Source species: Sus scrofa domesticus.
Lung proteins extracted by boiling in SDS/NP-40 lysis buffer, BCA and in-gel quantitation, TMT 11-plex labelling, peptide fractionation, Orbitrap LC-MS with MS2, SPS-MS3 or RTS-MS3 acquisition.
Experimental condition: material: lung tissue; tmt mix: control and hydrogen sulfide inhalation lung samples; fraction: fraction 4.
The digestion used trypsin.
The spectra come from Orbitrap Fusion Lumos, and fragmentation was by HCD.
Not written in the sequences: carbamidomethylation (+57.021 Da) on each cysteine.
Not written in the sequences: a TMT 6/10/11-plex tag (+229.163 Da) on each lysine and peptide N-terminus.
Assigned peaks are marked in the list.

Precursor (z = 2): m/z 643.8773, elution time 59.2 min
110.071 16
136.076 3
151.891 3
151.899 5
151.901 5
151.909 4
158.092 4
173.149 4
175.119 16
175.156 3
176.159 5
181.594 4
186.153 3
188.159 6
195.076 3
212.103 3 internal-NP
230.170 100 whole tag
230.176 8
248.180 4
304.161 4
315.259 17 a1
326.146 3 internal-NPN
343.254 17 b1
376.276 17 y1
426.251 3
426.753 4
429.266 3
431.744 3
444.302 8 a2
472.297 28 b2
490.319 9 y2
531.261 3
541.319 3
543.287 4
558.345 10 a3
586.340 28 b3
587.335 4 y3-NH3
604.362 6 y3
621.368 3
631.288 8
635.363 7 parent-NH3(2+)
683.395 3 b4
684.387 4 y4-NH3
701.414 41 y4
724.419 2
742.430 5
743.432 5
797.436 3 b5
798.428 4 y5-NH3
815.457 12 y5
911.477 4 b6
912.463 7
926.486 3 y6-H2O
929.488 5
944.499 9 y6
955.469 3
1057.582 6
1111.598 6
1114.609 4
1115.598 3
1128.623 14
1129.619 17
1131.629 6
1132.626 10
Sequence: LENPNNK (prob. 99%)
Mods: only the fixed ones; Share of listed intensity explained: 60%; Bonds covered: 6 of 6; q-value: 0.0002; Precursor neutral mass: 1285.740 Da; Stretches of unproven order: none